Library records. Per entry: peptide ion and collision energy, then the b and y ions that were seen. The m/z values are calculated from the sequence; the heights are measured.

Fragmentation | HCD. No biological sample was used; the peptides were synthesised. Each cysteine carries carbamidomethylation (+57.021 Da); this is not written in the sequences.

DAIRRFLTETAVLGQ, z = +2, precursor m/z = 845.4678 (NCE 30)
147.0764 16 y1
187.0713 5 b2
204.0979 3 y2
300.1554 6 b3
317.1819 7 y3
456.2565 4 b4
487.2875 3 y5
551.8038 17 b9^2
637.8462 16 b11^2
687.3804 36 b12^2
743.9225 33 b13^2
772.4332 17 b14^2
787.9543 100 y14^2

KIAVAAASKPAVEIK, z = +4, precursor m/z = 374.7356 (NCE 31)
147.1128 24 y1
242.1863 6 b2
260.1969 28 y2
313.2234 21 b3
328.7025 7 y6^2
389.2395 9 y3
392.7500 7 y7^2
412.2918 41 b4
436.2660 5 y8^2
471.7846 15 y9^2
483.3289 21 b5
488.3079 8 y4
507.3031 11 y10^2
542.8217 2 y11^2
554.3661 4 b6
559.3450 7 y5
656.3978 100 y6
784.4927 5 y7
871.5247 6 y8
942.5618 1 y9

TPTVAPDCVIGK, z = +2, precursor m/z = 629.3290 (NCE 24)
147.1128 2 y1
199.1077 23 b2
204.1343 14 y2
300.1554 11 b3
317.2183 7 y3
394.7022 4 y7^2
399.2238 29 b4
430.2207 10 y8^2
470.2609 43 b5
530.2788 10 y10^2
576.3174 6 y5
578.8052 50 y11^2
682.3406 3 b7
691.3444 2 y6
788.3971 100 y7
859.4342 91 y8
941.4397 5 b9
958.5026 23 y9
1054.5238 7 b10
1059.5503 26 y10
1111.5452 1 b11

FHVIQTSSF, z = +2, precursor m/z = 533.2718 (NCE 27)
166.0863 100 y1
253.1183 73 y2
285.1346 23 b2
313.1765 6 b5^2
340.1503 5 y3
363.7003 6 b6^2
384.2030 40 b3
441.1980 6 y4
450.7323 6 b8^2
497.2871 19 b4
569.2566 4 y5
625.3456 34 b5
726.3933 27 b6
813.4254 19 b7
900.4574 31 b8

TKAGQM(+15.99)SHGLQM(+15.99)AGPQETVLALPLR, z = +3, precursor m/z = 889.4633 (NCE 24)
175.1190 25 y1
230.1499 38 b2
385.2558 88 y3
498.3398 50 y4
569.3770 62 y5
578.2824 25 b11^2
618.8691 62 y11^2
651.8001 38 b12^2
682.4610 100 y6
687.3187 88 b13^2
715.8294 88 b14^2
781.5294 38 y7
828.3851 25 b16^2
857.3934 38 b8
882.5771 62 y8
892.9064 50 b17^2
943.4302 25 b18^2
992.9644 50 b19^2
1011.6197 38 y9
1027.4989 25 b10
1049.5065 12 b20^2
1085.0250 38 b21^2
1141.5670 25 b22^2
1183.6014 12 y22^2
1219.1200 50 y23^2
1236.7311 62 y11
1293.7526 50 y12
1364.7897 12 y13
1430.6515 12 b14

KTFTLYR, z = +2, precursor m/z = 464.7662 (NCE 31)
175.1190 15 y1
230.1499 6 b2
338.1823 5 y2
377.2183 1 b3
451.2664 10 y3
552.3140 27 y4
699.3824 80 y5
800.4301 100 y6

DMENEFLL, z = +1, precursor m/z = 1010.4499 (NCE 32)
245.1860 6 y2
247.0747 58 b2
376.1173 47 b3
490.1602 32 b4
619.2028 100 b5
766.2712 11 b6

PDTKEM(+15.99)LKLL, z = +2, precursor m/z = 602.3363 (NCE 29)
132.1019 4 y1
213.0870 29 b2
245.1860 30 y2
314.1347 12 b3
373.2809 11 y3
416.1995 2 b7^2
442.2296 7 b4
445.7726 2 y7^2
480.2469 62 b8^2
486.3650 3 y4
496.2964 39 y8^2
536.7890 100 b9^2
553.8099 11 y9^2
571.2722 6 b5
633.4004 4 y5
718.3076 6 b6
762.4430 8 y6
831.3917 19 b7
890.5380 4 y7
959.4866 16 b8
991.5856 13 y8
1072.5707 1 b9
1106.6125 8 y9

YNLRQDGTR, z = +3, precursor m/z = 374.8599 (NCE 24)
175.1190 2 y1
278.1135 6 b2
333.1881 13 y3
366.6910 10 y6^2
423.2330 55 y7^2
448.2150 4 y4
480.2545 100 y8^2
576.2736 3 y5

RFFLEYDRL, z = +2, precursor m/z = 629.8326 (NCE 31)
132.1019 8 y1
288.2030 88 y2
451.2452 12 b3
564.2853 29 b8^2
566.2933 18 y4
693.3719 54 b5
695.3359 9 y5
808.4199 12 y6
856.4352 21 b6
955.4883 27 y7
971.4622 100 b7
1102.5568 32 y8

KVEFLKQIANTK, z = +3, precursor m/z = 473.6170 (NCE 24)
147.1128 6 y1
228.1707 3 b2
248.1605 9 y2
337.6952 17 y6^2
357.2133 6 b3
362.2034 9 y3
373.2340 3 b6^2
401.7427 9 y7^2
433.2405 34 y4
437.2633 11 b7^2
458.2847 6 y8^2
493.8053 9 b8^2
504.2816 9 b4
531.8190 11 y9^2
546.3246 51 y5
586.3453 3 b10^2
596.3402 60 y10^2
617.3657 37 b5
636.8691 6 b11^2
645.8745 100 y11^2
674.3832 49 y6
745.4607 26 b6
802.4781 6 y7

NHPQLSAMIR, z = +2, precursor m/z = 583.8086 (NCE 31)
175.1190 5 y1
252.1091 64 b2
349.1619 1 b3
419.2435 1 y3
458.2577 14 y8^2
490.2806 1 y4
526.7871 5 y9^2
577.3126 5 y5
690.3967 6 y6
818.4553 5 y7
879.4141 1 b8
915.5081 100 y8

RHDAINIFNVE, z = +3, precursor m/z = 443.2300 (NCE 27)
148.0604 72 y1
240.6193 5 b4^2
247.1288 17 y2
297.1613 3 b5^2
354.1828 100 b6^2
409.1942 6 b3
410.7249 97 b7^2
480.2314 9 b4
484.2591 18 b8^2
541.2805 33 b9^2
590.8147 11 b10^2
593.3154 14 b5
707.3583 69 b6
820.4424 53 b7
967.5108 15 b8
1081.5537 17 b9